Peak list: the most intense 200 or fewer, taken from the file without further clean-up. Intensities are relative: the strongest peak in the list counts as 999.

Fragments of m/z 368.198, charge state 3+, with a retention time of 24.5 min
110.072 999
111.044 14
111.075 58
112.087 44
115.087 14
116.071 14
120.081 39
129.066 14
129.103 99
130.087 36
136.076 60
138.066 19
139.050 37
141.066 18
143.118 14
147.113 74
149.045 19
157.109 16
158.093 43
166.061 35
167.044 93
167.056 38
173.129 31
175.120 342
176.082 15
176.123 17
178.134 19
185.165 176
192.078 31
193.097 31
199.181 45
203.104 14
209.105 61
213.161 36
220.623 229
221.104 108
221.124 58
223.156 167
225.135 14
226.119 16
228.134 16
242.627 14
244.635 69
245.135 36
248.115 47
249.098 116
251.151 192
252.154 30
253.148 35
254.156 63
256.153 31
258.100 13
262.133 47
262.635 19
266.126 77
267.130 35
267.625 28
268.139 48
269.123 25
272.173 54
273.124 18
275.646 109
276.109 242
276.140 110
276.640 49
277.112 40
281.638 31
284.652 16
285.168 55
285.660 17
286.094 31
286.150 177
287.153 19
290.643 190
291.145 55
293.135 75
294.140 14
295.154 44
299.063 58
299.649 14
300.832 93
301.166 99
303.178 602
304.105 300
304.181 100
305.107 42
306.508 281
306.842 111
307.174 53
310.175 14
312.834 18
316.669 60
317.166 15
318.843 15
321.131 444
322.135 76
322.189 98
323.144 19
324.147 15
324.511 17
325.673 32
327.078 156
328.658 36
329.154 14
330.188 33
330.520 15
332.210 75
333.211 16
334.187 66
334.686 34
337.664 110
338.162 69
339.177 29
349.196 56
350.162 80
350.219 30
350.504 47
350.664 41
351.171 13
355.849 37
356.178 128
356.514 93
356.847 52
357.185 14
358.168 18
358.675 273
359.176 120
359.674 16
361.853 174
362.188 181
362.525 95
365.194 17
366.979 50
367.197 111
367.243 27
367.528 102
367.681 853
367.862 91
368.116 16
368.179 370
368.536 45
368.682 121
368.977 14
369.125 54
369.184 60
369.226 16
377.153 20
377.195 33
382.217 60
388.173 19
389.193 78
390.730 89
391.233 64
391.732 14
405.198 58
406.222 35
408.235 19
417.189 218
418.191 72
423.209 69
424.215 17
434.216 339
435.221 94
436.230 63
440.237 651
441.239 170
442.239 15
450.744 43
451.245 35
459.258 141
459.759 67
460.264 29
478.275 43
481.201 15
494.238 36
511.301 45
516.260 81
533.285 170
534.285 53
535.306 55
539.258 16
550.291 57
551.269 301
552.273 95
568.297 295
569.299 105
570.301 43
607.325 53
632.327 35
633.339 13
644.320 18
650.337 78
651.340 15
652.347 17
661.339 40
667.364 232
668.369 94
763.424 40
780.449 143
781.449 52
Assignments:
y1	175.120
y2	303.178
y3	440.237
y3 2+	220.623
y4	568.297
y4 2+	284.652
y5	667.364
y5 2+	334.187
y6	780.449
y6 2+	390.730
y7 2+	459.258
y7 3+	306.508
y8 3+	330.188
b3	323.144
b5	535.306
y1-H2O	157.109
y2-H2O	285.168
y2-NH3	286.150
y3-NH3	423.209
y4-NH3	551.269
y4-NH3 2+	276.140
y5-NH3	650.337
y5-NH3 2+	325.673
y6-NH3	763.424
y6-NH3 2+	382.217
y7-NH3 2+	450.744
a2	158.093
a3	295.154
LV-CO internal	185.165
AH internal	209.105
LV internal	213.161
HL-CO internal	223.156
VQ internal	228.134
HL internal	251.151
QH internal	266.126
AHL internal	322.189
HLV internal	350.219
VQH internal	365.194
HLVQ internal	478.275
imm. H	110.072
imm. R-NH3	112.087
imm. H 13C	111.075
y1 13C	176.123
y3 2+ 13C	221.124
HL internal 13C	252.154
y4-NH3 2+ 13C	276.640
y2-NH3 13C	287.153
y2 13C	304.181
y7 3+ 13C	306.842
y7 3+ 13C2	307.174
y8 3+ 13C	330.520
y5 2+ 13C	334.686
y6 2+ 13C	391.233
y6 2+ 13C2	391.732
y3-NH3 13C	424.215
y3 13C	441.239
y3 13C2	442.239
y7-NH3 2+ 13C	451.245
y7 2+ 13C	459.759
y7 2+ 13C2	460.264
y4-NH3 13C	552.273
y4 13C	569.299
y4 13C2	570.301
y5-NH3 13C	651.340
y5 13C	668.369
y6 13C	781.449
Candidate: NAHLVQHQR (90%)
PTMs: none
Formula: C46H75N19O13
Intensity explained: 45%
Cleavages seen: 8 of 8
Measured neutral mass: 1101.572 Da
Residues whose order the peaks leave open: none

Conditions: The origin of the sample is Homo sapiens. Fragmentation | HCD.